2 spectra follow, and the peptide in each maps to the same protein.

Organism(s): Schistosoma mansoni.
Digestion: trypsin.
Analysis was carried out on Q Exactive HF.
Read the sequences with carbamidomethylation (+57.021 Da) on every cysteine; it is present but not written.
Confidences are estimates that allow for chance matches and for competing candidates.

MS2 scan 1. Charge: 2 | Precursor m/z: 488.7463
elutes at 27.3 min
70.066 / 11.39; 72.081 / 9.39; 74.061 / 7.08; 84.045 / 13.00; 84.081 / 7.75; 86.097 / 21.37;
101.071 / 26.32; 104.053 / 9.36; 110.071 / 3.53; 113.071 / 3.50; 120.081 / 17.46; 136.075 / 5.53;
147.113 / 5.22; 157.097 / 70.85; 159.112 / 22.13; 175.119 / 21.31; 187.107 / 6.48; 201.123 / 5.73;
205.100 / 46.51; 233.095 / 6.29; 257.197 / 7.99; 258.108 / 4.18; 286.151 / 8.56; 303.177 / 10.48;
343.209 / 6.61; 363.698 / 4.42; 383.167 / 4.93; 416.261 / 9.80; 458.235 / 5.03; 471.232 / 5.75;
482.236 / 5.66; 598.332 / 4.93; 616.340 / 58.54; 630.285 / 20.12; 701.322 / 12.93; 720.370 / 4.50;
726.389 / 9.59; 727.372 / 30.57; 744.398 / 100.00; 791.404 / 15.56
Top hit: TMQEALQR, near certain, 99%
Fragment matches:
- 175.119: y1 +R
- 303.177: y2 +Q
- 416.261: y3 +L
- 616.340: y5 +EA
- 744.398: y6 +Q
- 233.095: b2 +TM
- 286.151: y2-NH3
- 598.332: y5-H2O
- 726.389: y6-H2O
- 727.372: y6-NH3
- 363.698: y6-H2O++
- 74.061: a1
- 205.100: a2
- 258.108: int. QE
- 84.045: Imm-E-H2O
- 86.097: Imm-L/I
- 101.071: Imm-Q
- 104.053: Imm-M

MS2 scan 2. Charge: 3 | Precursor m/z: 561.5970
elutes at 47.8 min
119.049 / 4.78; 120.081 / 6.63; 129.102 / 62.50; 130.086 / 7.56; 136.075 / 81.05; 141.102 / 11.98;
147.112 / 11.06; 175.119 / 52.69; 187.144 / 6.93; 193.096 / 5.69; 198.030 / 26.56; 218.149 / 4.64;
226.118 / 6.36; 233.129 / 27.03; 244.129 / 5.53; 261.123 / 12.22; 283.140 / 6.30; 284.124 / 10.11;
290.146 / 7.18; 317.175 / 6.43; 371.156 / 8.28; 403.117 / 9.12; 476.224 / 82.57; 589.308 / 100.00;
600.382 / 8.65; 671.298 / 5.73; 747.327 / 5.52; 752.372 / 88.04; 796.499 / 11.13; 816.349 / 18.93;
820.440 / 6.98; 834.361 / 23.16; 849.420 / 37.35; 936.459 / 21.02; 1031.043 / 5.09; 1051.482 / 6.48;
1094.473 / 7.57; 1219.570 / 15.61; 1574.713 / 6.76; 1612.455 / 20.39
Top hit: YGDKPADSPYLWDR, near certain, 99%
Fragment matches:
- 175.119: y1 +R
- 290.146: y2 +D
- 476.224: y3 +W
- 589.308: y4 +L
- 752.372: y5 +Y
- 849.420: y6 +P
- 936.459: y7 +S
- 1051.482: y8 +D
- 1219.570: y10 +PA
- 747.327: b7
- 834.361: b8 +S
- 1094.473: b10 +PY
- 816.349: b8-H2O
- 193.096: a2
- 233.129: int. PY-CO
- 244.129: int. DK
- 261.123: int. PY
- 284.124: int. PAD
- 371.156: int. PADS
- 136.075: Imm-Y

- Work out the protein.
  Glycogen debranching enzyme (A0A3Q0KC14).